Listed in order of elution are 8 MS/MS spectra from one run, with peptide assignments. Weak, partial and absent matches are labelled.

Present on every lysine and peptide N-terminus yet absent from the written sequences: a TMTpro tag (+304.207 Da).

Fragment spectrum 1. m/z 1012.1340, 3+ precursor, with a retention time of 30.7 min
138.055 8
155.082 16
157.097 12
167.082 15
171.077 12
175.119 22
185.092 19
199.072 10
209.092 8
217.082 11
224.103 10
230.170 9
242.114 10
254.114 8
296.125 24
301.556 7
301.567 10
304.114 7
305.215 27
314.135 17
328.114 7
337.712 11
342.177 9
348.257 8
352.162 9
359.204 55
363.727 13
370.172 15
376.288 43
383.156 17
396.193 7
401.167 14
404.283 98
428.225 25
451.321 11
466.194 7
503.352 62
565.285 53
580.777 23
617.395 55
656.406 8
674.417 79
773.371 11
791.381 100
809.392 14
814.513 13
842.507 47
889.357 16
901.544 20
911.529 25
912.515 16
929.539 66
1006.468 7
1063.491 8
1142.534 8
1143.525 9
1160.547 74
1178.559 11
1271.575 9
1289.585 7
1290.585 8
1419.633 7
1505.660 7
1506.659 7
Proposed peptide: VVNGPASPSESTSEEPGSQPEHS[Phospho]PSR as its M+1 isotope [99%]
Backbone bonds with an ion: 9 of 25; Observed mass: 3033.380 Da (M+1 peak)
Ions assigned:
791.381 y7-H3PO4
404.283 b1
674.417 b4
1160.547 y11-H3PO4
929.539 b7
503.352 b2
359.204 y3
617.395 b3
565.285 y5-H3PO4
842.507 b6
376.288 a1
305.215 intact tag
911.529 b7-H2O
428.225 y4-H3PO4
296.125 PSE-H2O internal
580.777 y11-H3PO4(2+)
175.119 y1
901.544 a7
185.092 SP internal
314.135 PSE internal
155.082 GP internal
912.515 b7-NH3
889.357 y7
370.172 PGSQ internal
167.082 SP-H2O internal
401.167 SPSE internal
814.513 a6
157.097 SP-CO internal
217.082 SE internal
199.072 SE-H2O internal
224.103 PGS-H2O internal
242.114 PGS internal
342.177 y3-NH3
656.406 b4-H2O
1063.491 y10-H3PO4
1290.585 y12-H3PO4 isotope
1506.659 y14-H3PO4 isotope
1505.660 y14-H3PO4
396.193 y7-H3PO4(2+)
1006.468 y9-H3PO4
304.114 SES internal
1289.585 y12-H3PO4

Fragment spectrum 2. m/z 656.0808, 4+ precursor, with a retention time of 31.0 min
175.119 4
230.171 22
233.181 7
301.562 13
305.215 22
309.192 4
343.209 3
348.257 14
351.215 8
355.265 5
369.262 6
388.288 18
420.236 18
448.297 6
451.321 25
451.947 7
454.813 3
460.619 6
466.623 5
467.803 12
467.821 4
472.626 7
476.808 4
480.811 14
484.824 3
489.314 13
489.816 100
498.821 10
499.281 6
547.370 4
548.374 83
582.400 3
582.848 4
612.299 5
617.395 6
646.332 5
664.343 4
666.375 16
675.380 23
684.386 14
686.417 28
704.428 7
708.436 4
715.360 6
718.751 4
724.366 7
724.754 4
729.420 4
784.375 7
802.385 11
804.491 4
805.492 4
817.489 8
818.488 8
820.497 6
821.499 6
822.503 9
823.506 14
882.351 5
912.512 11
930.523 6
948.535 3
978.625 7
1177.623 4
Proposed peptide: KGTT[Phospho]PPRS[Phospho]PESS[Phospho]PK [90%]
Backbone bonds with an ion: 4 of 13; Observed mass: 2620.294 Da
Ions assigned:
489.816 b4-H3PO4(2+)
548.374 y2
451.321 y1
305.215 intact tag
351.215 PPR internal
704.428 y4-H3PO4
978.625 b4-H3PO4
724.366 y10-H3PO4(2+)
617.395 y3-H3PO4
369.262 b1(2+)
448.297 b3(2+)
930.523 y6-H3PO4

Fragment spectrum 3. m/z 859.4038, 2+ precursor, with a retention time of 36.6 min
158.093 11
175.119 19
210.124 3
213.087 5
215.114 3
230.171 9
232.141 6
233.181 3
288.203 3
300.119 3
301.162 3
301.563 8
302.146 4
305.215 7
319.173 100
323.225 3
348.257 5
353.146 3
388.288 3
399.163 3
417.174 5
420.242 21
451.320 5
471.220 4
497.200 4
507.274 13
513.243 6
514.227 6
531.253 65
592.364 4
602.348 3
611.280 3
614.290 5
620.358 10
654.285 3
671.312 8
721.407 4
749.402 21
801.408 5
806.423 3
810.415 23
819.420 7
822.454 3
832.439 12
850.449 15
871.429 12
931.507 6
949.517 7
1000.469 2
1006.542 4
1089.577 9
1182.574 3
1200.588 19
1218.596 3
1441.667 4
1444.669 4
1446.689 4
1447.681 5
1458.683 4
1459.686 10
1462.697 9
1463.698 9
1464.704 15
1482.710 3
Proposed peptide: N[Deamidated]S[Phospho]LETVGTPDSGR [65%]; something else [35%]
Observed mass: 1716.793 Da
Ions assigned:
319.173 y3
531.253 y5
810.415 p-H3PO4(2+)
420.242 b1
175.119 y1
1200.588 y12-H3PO4
832.439 b5-H3PO4
871.429 y9-H2O
158.093 y1-NH3
1089.577 b8-H3PO4
671.312 y7-H2O
305.215 intact tag
931.507 b6-H3PO4
514.227 y5-NH3
232.141 y2
513.243 y5-H2O
614.290 y6-H2O
213.087 PD internal
417.174 y4-NH3
302.146 y3-NH3
300.119 PDS internal
301.162 y3-H2O
602.348 b3-H3PO4
215.114 y2-NH3
1000.469 y10-H2O

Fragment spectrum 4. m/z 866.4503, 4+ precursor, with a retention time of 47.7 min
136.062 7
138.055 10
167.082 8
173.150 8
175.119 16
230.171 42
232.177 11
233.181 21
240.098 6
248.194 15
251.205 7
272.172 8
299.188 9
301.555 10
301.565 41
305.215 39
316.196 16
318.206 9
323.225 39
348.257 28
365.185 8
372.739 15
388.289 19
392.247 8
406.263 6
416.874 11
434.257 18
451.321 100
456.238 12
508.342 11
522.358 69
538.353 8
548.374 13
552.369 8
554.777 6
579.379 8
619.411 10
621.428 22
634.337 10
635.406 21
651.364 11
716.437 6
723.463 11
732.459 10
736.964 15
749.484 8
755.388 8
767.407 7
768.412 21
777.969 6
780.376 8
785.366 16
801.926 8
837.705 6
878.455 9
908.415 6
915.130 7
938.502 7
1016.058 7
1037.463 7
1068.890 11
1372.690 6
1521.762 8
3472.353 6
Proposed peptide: ESEEEEKKEES[Phospho]AGEEQVAK as its M+1 isotope [90%]
Backbone bonds with an ion: 8 of 18; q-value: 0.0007; Observed mass: 3461.772 Da (M+1 peak)
Ions assigned:
451.321 y1
522.358 y2
305.215 intact tag
621.428 y3
434.257 b1
732.459 y4-NH3
749.484 y4
1016.058 b9(2+)
1037.463 b6
908.415 b5
406.263 a1

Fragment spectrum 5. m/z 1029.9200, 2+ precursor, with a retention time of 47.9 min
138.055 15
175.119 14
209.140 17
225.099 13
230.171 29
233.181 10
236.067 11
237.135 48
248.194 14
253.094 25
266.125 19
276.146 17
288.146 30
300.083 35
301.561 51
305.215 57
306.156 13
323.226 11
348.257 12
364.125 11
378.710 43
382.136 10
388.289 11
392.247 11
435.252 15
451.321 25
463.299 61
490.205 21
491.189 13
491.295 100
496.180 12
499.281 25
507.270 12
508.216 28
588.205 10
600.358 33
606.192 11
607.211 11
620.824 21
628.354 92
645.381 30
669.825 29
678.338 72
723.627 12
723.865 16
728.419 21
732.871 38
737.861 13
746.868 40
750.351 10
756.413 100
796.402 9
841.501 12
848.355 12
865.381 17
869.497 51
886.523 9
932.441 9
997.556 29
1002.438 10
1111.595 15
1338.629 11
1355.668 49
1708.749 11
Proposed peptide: WHQLQNEN[Deamidated]HVS[Phospho]S[Phospho]D [90%]
Backbone bonds with an ion: 10 of 12; Observed mass: 2057.825 Da
Ions assigned:
491.295 b1
756.413 b3
628.354 b2
678.338 b8(2+)
463.299 a1
305.215 intact tag
869.497 b4
1355.668 b8
237.135 HV internal
746.868 b9(2+)
600.358 a2
669.825 b8-NH3(2+)
997.556 b5
253.094 N[Deamidated]H internal
620.824 b7(2+)
728.419 a3
266.125 HQ internal
209.140 HV-CO internal
1111.595 b6
225.099 N[Deamidated]H-CO internal
737.861 b9-H2O(2+)
841.501 a4
496.180 NEN[Deamidated]H internal
507.270 HQLQ internal
606.192 y5-H3PO4
364.125 EN[Deamidated]H-H2O internal
382.136 EN[Deamidated]H internal
796.402 b10(2+)

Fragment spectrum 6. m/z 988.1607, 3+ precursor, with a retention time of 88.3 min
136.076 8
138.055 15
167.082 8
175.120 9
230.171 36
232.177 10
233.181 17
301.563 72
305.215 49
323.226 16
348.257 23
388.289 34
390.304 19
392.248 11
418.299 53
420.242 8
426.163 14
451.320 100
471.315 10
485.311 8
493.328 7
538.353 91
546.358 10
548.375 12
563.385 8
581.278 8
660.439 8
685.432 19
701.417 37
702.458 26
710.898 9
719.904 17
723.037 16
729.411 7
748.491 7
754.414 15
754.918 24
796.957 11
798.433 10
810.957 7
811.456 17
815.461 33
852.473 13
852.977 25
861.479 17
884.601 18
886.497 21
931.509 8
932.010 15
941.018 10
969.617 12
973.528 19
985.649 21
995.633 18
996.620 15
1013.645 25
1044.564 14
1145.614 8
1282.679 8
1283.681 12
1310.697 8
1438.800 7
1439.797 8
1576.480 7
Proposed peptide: LQRPLTPGSS[Phospho]DS[Phospho]LTASANYSK as its M+1 isotope [55%]; LQRPLTPGS[Phospho]SDS[Phospho]LTASANYSK as its M+1 isotope [40%]
Observed mass: 2961.460 Da (M+1 peak)
Ions assigned, assuming the first:
451.320 y1
538.353 y2
418.299 b1
305.215 intact tag
701.417 y3
815.461 y4
702.458 b3
1013.645 b6
985.649 a6
886.497 y5
973.528 y6
390.304 a1
685.432 b3-NH3
995.633 b6-H2O
719.904 b11-H3PO4(2+)
996.620 b6-NH3
1044.564 y7
798.433 y4-NH3
546.358 b2
1145.614 y8
136.076 imm Y
1439.797 b11-H3PO4 isotope
1438.800 b11-H3PO4

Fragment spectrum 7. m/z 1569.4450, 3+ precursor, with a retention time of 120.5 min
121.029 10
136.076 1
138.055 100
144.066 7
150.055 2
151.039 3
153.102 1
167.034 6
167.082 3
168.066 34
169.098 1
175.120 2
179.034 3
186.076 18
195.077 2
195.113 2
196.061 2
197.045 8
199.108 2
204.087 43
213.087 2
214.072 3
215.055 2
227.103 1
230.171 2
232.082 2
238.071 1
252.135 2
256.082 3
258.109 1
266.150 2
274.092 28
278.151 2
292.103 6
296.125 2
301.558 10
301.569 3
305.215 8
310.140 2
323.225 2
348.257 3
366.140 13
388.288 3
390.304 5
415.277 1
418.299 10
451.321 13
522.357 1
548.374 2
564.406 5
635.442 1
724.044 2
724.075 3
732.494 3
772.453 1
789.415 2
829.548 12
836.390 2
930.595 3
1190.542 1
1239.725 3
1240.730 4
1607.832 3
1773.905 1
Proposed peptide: IPQEPRPSPEGDPS[Phospho]PPPPPTPM[Oxidation]SALVPDT[Phospho]PPDTPPALK as its M+2 isotope [50%]; IPQEPRPSPEGDPSPPPPPT[Phospho]PM[Oxidation]SALVPDT[Phospho]PPDTPPALK as its M+2 isotope [15%]; IPQEPRPSPEGDPS[Phospho]PPPPPT[Phospho]PM[Oxidation]SALVPDTPPDTPPALK as its M+2 isotope [5%]; IPQEPRPSPEGDPSPPPPPTPM[Oxidation]S[Phospho]ALVPDT[Phospho]PPDTPPALK as its M+2 isotope [5%]; something else [25%]
Observed mass: 4705.313 Da (M+2 peak)
Ions assigned, assuming the first:
451.321 y1
829.548 y5
418.299 b1
305.215 intact tag
390.304 a1
564.406 y2
1240.730 y9 isotope
1239.725 y9
1607.832 b12
930.595 y6
732.494 y4
772.453 b4
415.277 y5(2+)
1773.905 b14-H3PO4
635.442 y3

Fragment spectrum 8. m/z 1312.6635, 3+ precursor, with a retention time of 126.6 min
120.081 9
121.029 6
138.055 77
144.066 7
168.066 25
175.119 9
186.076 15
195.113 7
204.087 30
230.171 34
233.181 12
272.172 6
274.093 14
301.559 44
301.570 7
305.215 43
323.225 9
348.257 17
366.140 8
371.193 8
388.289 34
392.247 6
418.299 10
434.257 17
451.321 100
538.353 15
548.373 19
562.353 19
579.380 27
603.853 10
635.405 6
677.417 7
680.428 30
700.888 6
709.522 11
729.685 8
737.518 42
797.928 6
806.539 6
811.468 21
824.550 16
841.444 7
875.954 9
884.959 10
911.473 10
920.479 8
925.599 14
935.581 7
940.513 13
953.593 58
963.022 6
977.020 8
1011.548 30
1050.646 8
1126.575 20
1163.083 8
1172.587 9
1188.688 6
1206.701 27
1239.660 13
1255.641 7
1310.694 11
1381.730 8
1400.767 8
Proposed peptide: KSEPSS[Phospho]PDHGSSAIEQDLAALDAEMTQK as its M+1 isotope [80%]; KSEPS[Phospho]SPDHGSSAIEQDLAALDAEMTQK as its M+1 isotope [15%]
Observed mass: 3934.969 Da (M+1 peak)
Ions assigned, assuming the first:
451.321 y1
953.593 b3
305.215 intact tag
737.518 b1
680.428 y3
1011.548 y6
579.380 y2
1206.701 b6-H3PO4
811.468 y4
1126.575 y7
562.353 y2-NH3
824.550 b2
925.599 a3
1239.660 y8
940.513 y5
709.522 a1
1310.694 y9
603.853 b6-H3PO4(2+)
1050.646 b4
1381.730 y10
371.193 IEQ internal
935.581 b3-H2O
806.539 b2-H2O

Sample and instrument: Species: Mus musculus. Brain proteome and phosphoproteome of APP knock-in (NL-G-F) mice were profiled with TMT labelling and compared with wild type controls to understand molecular changes in amyloid pathology. Sample conditions: material: brain. Enzyme used for proteolysis: trypsin. Fragment spectra were generated by HCD and measured on Q Exactive HF.